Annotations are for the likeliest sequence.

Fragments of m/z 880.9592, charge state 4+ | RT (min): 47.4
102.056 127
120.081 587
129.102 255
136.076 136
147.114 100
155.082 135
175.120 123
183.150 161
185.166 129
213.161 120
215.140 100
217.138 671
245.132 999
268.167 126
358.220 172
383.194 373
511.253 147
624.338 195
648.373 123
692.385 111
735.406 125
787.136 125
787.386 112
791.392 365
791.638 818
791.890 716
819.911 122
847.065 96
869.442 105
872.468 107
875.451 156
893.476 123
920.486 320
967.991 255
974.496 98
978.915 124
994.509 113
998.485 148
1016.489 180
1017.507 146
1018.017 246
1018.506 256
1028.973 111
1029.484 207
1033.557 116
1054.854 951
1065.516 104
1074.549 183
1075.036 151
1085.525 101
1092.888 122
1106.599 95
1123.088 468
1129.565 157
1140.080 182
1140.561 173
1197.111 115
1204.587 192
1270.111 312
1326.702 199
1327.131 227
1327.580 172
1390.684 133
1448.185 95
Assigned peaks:
147.114	y1
648.373	y5
735.406	y6
920.486	y8
1033.557	y9
974.496	y16(2+)
1018.017	y17(2+)
1074.549	y18(2+)
1123.088	y19(2+)
213.161	b2
1016.489	b11
1129.565	b12
129.102	y1-18
869.442	b10-18
998.485	b11-18
185.166	a2
511.253	ISYF internal
102.056	imm. E
120.081	imm. F
136.076	imm. Y
Best candidate: LVASATEGGTELFPISYFEKEAFLGQSPQLYK
Confidence: probable
Mods: none
Theoretical neutral mass: 3519.7814 Da
Error: +7.5 ppm
Backbone bonds with an ion: 12 of 31
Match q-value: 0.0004
Precursor neutral mass: 3519.808 Da
Residues the ladder does not order: L1-V2, A3-E11, Y17-F23, G25-Q26, P28-Y31

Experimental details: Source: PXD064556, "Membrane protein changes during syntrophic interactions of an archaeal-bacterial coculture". Organisms in this study: Nitratidesulfovibrio vulgaris str. Hildenborough and Methanococcus maripaludis S2. Conditions of this sample: treatment: monoculture; material: whole cells; medium: CCMA medium, anaerobic, 37 °C; time: stationary phase. The enzyme used for digestion was trypsin. Recorded with HCD fragmentation (instrument: Orbitrap Exploris 480).